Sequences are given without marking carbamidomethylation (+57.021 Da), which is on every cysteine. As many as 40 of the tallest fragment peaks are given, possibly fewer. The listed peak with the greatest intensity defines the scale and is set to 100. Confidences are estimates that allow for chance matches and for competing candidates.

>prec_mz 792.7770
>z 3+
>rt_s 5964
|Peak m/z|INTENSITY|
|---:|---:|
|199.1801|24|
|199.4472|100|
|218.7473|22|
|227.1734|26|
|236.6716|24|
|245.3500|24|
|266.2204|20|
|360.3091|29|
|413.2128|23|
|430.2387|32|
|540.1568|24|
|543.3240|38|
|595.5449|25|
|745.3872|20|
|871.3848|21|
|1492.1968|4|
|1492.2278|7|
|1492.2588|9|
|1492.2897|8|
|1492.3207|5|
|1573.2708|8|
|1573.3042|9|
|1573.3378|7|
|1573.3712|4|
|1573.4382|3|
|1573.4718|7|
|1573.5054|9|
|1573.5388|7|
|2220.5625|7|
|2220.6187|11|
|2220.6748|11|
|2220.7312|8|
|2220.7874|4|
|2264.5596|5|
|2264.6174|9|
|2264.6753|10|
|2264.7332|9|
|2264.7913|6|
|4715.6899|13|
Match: ILLNTTIGMIYLTALSDLPSAR
Confidence in the match: 0.60
Could also be: another sequence or form, probability 0.40
Fragment ions: 199.1801 a2, 227.1734 b2, 413.2128 y4-17, 430.2387 y4, 543.3240 y5, 745.3872 y7

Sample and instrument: Sample origin: Schistosoma mansoni. Sample details: material: esophageal fragment of adult worm; time: adult, 45 days after mouse infection. Proteins were proteolysed with trypsin. Tandem mass spectra were obtained on Q Exactive HF.